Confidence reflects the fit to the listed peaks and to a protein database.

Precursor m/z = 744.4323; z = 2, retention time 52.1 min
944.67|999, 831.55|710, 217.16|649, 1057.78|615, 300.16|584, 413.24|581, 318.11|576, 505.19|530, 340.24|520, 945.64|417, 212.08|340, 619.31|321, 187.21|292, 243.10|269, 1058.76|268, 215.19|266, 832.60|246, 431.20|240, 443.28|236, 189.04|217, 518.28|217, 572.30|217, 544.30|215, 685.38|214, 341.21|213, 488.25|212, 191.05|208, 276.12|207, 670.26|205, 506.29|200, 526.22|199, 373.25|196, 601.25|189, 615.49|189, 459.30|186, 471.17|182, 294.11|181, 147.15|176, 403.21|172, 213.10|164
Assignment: SETLLLSQ(deam)LELLK (0.98)
Molecular formula: C67H118N14O23
Error: +0.4 ppm
Explained intensity: 57%
Protein match: DivIVA family protein (Ccel_0600, B8I757)
Protein positions: 132-144
Taxon: Ruminiclostridium cellulolyticum
Observed mass: 1486.850 Da
Order not fixed by the main ion series: S1-E2, S7-Q8, L9-E10
Peak identities: 944.67 [y8] | 831.55 [y7] | 217.16 [b2] | 1057.78 [y9] | 300.16 [b3-18] | 413.24 [b4-18] | 318.11 [b3] | 945.64 [y8 isotope] | 1058.76 [y9 isotope] | 832.60 [y7 isotope] | 431.20 [b4] | 189.04 [a2] | 544.30 [b5] | 526.22 [b5-18] | 373.25 [y3] | 615.49 [y5] | 147.15 [y1] | 403.21 [a4]

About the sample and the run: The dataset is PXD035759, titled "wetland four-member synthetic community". The sample: organism: Ruminiclostridium cellulolyticum + Desulfovibrio vulgaris + Methanospirillum hungatei + Methanosaeta concilii; strain: H10 + Hildenborough + JF-1 + GP6; material: cells (quad-culture cell pellet); medium: modified VM medium with 10 g/L cellulose. The proteins were cleaved with trypsin. Instrument = LTQ Orbitrap Elite; fragmentation = HCD. Low-resolution MS/MS; allow 0.5 m/z on fragment masses.